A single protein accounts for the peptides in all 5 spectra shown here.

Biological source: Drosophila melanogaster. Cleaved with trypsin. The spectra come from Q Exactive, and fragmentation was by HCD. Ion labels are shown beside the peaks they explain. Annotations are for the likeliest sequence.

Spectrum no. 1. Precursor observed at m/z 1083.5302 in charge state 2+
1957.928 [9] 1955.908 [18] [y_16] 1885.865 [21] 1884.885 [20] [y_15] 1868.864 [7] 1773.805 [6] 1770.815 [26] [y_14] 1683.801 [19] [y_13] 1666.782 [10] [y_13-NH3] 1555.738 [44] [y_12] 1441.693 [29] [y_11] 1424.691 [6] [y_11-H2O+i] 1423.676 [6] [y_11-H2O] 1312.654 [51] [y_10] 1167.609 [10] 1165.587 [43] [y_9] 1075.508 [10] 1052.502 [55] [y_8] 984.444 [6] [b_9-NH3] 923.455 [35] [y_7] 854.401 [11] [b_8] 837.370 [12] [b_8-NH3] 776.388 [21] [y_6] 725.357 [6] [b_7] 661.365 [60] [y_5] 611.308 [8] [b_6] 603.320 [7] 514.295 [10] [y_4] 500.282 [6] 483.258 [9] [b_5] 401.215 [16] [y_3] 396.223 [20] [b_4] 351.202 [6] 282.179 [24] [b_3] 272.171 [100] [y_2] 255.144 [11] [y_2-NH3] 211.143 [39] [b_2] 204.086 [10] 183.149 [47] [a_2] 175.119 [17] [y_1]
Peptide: PLANSQNEFIEFDFLEPR (99%)

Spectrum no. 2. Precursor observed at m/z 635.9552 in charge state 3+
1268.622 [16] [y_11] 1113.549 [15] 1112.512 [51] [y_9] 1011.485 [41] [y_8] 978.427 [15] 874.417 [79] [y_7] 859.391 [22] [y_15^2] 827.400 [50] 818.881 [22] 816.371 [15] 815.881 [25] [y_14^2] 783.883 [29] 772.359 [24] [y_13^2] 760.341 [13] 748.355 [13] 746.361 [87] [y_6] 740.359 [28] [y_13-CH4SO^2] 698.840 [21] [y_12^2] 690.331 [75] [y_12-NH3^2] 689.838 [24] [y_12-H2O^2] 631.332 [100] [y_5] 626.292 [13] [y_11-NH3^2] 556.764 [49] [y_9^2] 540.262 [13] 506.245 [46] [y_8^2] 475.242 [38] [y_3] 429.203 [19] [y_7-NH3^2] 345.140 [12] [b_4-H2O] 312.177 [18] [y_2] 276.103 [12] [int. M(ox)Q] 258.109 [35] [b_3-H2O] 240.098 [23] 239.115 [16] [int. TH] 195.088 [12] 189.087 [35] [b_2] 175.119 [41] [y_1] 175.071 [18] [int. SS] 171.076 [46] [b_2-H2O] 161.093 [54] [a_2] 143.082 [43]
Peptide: STSSM(ox)QGVTHQN(deam)GVYHR (99%)

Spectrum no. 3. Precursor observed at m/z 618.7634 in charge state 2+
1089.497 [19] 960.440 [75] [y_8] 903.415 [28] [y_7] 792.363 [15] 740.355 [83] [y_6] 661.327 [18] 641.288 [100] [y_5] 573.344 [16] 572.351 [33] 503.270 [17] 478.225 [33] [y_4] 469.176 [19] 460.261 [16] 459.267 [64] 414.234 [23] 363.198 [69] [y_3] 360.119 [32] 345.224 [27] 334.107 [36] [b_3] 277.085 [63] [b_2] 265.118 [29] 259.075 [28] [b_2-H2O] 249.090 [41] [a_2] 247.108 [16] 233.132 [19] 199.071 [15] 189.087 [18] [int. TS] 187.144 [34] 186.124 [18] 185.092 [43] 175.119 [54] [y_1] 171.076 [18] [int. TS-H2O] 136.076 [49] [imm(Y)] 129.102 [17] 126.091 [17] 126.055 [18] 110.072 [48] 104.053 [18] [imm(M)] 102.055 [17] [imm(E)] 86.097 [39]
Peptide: M(ox)EGYVYDTSR (99%)

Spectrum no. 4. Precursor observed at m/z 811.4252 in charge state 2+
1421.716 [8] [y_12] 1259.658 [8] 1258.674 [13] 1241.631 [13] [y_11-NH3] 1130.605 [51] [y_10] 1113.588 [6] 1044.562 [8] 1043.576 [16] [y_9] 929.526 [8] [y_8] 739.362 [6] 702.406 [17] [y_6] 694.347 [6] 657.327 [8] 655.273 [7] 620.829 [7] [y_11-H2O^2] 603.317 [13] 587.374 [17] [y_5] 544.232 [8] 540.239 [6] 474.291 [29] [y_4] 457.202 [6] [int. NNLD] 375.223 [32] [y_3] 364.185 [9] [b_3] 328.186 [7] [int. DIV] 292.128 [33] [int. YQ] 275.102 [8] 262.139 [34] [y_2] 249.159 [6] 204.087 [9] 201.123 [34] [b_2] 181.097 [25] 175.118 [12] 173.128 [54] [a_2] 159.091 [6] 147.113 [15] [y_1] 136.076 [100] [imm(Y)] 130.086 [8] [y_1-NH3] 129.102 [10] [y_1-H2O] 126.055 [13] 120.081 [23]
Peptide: SLYQSNNLDIVIDK (99%)

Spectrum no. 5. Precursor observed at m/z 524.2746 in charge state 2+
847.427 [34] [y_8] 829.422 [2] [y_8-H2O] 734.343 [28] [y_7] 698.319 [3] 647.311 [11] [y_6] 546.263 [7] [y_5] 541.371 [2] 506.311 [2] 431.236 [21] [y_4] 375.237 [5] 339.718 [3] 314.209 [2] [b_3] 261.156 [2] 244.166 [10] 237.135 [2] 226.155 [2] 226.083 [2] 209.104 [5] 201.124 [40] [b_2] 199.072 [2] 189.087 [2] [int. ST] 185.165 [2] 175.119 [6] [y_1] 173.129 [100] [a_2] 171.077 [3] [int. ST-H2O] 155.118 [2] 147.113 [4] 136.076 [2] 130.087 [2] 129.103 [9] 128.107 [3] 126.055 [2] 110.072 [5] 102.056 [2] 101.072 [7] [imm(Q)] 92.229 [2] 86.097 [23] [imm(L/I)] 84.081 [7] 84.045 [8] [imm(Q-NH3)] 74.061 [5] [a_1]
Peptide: TVLSTDGQAR (99%)

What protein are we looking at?
Hemolectin (Hml, Q9U5D0).